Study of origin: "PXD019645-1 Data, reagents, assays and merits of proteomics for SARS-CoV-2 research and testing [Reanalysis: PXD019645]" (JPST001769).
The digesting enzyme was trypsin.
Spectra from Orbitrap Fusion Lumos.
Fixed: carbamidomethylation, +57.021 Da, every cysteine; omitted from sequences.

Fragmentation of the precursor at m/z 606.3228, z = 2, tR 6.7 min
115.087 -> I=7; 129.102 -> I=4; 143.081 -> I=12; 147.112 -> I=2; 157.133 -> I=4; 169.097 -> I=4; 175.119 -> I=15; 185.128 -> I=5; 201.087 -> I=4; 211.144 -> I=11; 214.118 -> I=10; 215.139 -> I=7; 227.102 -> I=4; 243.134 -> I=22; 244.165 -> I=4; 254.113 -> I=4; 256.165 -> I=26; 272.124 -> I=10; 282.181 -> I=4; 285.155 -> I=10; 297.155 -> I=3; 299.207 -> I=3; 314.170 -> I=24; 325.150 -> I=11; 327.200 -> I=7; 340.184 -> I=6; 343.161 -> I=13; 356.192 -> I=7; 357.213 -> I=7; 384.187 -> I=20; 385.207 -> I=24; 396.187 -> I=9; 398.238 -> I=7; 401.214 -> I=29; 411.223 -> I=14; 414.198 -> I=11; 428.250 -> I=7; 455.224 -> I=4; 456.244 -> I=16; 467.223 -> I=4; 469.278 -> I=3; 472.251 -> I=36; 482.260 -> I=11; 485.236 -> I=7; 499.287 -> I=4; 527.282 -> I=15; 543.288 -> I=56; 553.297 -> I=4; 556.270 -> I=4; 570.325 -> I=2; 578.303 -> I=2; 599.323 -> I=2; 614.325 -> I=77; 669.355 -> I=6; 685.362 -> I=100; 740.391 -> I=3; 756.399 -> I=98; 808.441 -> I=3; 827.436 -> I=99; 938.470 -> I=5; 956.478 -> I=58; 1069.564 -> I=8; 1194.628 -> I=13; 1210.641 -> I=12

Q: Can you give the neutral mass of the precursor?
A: In daltons, 1210.631, from (m/z − 1.00728) × 2.

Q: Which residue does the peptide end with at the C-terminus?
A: R, that is, arginine.

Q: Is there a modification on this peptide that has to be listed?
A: Negative.

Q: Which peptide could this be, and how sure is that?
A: AALEAAAAAAPER
Certainty: 99%
Could also be: nothing close

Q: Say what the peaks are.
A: {"a2": 115.087, "b2": 143.081, "internal AL-28": 157.133, "internal AP": 169.097, "y1": 175.119, "internal AL": 185.128, "internal EA": 201.087, "internal AAA": 214.118, "internal LE-28": 215.139, "internal PE": 227.102, "internal LE": 243.134, "internal EAA-18": 254.113, "b3": 256.165, "internal EAA": 272.124, "internal AAAA": 285.155, "internal ALE": 314.170, "internal EAAA": 343.161, "a4": 357.213, "y3-17": 384.187, "b4": 385.207, "y3": 401.214, "a5": 428.250, "y4-17": 455.224, "b5": 456.244, "y4": 472.251, "a6": 499.287, "b6": 527.282, "y5": 543.288, "y6": 614.325, "b8": 669.355, "y7": 685.362, "b9": 740.391, "y8": 756.399, "y9": 827.436, "y10-18": 938.470, "y10": 956.478, "y11": 1069.564}